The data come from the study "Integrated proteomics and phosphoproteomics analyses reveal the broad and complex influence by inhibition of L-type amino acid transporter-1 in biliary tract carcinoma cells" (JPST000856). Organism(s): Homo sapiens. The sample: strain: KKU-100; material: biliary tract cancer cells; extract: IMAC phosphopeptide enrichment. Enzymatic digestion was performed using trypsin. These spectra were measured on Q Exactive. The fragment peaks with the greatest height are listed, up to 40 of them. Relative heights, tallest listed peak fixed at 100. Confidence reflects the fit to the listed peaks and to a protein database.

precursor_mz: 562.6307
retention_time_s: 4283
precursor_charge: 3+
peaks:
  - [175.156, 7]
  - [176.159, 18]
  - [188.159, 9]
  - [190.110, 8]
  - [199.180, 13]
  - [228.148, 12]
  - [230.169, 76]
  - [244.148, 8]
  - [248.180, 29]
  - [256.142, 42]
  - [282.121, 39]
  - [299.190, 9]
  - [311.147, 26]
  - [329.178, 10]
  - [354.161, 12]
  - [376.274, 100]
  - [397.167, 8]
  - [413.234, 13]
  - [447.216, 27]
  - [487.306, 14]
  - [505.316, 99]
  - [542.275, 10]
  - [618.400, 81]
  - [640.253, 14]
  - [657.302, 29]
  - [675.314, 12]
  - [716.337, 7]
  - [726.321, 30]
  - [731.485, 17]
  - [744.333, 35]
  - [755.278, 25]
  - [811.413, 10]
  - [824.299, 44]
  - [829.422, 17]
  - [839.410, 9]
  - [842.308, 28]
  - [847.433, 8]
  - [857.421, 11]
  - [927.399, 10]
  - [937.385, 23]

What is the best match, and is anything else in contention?
(tmt)-S(ph)NEDSLILEK(tmt) (99%)

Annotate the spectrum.
230.169 intact tag, 376.274 y1, 397.167 b1, 413.234 b2-H3PO4, 487.306 y2-H2O, 505.316 y2, 542.275 b3-H3PO4, 618.400 y3, 640.253 b3, 657.302 b4-H3PO4, 731.485 y4, 744.333 b5-H3PO4, 755.278 b4, 824.299 b5-H2O, 842.308 b5, 857.421 b6-H3PO4, 937.385 b6-H2O

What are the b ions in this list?
b1, b3, b4 and b5.

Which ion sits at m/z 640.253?
The peak at m/z 640.253 is the ion b3, which here means the first 3 residues (SNE), charge 1+.

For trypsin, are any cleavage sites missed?
No.